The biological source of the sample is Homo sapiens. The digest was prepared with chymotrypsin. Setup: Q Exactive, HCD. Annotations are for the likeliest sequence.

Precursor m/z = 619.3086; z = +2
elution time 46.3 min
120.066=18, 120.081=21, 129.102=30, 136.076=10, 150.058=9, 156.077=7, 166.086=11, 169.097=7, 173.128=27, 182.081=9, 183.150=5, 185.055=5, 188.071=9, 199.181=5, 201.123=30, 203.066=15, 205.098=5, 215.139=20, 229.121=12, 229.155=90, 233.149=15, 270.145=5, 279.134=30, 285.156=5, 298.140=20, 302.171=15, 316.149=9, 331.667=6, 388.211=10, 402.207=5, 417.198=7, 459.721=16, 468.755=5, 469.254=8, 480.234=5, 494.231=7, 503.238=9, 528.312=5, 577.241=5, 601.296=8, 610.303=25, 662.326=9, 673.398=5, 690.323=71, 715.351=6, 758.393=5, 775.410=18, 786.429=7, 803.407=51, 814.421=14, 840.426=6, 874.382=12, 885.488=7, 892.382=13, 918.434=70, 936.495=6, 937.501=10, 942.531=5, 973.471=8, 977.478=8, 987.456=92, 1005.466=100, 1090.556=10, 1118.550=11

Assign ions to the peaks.
120.066	y1
233.149	y2
577.241	b5
690.323	b6
803.407	b7
402.207	b7++
918.434	b8
459.721	b8++
1005.466	b9
503.238	b9++
1118.550	b10
215.139	y2-H2O
302.171	y3-H2O
417.198	y4-H2O
987.456	b9-H2O
494.231	b9-H2O++
662.326	a6
775.410	a7
977.478	a9
1090.556	a10
610.303	precursor-H2O++
173.128	int SL-CO
185.055	int DS-H2O
201.123	int SL
203.066	int DS
298.140	int DSL-H2O
316.149	int DSL

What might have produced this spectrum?
SMRDSLIDSLT (0.99)

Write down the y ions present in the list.
y1 and y2.

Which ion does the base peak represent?
At m/z 1005.466: b9, corresponding to the first 9 residues (SMRDSLIDS), charge 1+.